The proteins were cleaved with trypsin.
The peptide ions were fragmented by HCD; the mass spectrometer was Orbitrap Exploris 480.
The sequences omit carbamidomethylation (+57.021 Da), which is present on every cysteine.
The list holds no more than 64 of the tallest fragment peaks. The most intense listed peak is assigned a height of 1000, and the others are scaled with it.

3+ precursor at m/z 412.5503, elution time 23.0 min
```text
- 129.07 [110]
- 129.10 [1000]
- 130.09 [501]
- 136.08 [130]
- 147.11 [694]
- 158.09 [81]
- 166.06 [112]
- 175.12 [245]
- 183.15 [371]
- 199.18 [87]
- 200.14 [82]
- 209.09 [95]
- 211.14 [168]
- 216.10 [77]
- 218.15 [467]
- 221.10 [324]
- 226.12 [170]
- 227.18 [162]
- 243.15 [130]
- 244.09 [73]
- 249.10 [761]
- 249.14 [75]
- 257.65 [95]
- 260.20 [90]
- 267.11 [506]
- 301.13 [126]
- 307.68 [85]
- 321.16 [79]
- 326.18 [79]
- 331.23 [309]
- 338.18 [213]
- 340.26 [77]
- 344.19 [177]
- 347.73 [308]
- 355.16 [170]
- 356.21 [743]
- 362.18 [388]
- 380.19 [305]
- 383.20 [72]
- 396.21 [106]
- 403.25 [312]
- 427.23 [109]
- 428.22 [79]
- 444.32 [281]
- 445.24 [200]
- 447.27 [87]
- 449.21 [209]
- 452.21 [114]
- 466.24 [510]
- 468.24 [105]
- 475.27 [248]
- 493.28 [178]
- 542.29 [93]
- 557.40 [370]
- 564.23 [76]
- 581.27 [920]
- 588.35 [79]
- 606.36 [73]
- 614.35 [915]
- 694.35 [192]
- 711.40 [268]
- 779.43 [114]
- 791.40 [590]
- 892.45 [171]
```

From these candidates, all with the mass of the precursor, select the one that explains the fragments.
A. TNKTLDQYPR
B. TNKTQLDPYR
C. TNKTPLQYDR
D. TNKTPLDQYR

D fits best. Compare the matched b and y ions: 7 for A, 8 for B, 10 for C and 12 for D.

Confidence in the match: almost certain, 99%
Peaks accounted for: 175.12 y1 | 338.18 y2 | 466.24 y3 | 581.27 y4 | 694.35 y5 | 791.40 y6 | 396.21 y6++ | 892.45 y7 | 216.10 b2 | 344.19 b3 | 445.24 b4 | 542.29 b5 | 158.09 y1-NH3 | 321.16 y2-NH3 | 449.21 y3-NH3 | 427.23 b4-H2O | 428.22 b4-NH3 | 136.08 imm(Y)
Likely co-fragmented peptide: EHIILAK/2 at m/z 412.26, with 147.11 y1 | 218.15 y2 | 267.11 b2 | 331.23 y3 | 380.19 b3 | 444.32 y4 | 493.28 b4 | 557.40 y5 | 606.36 b5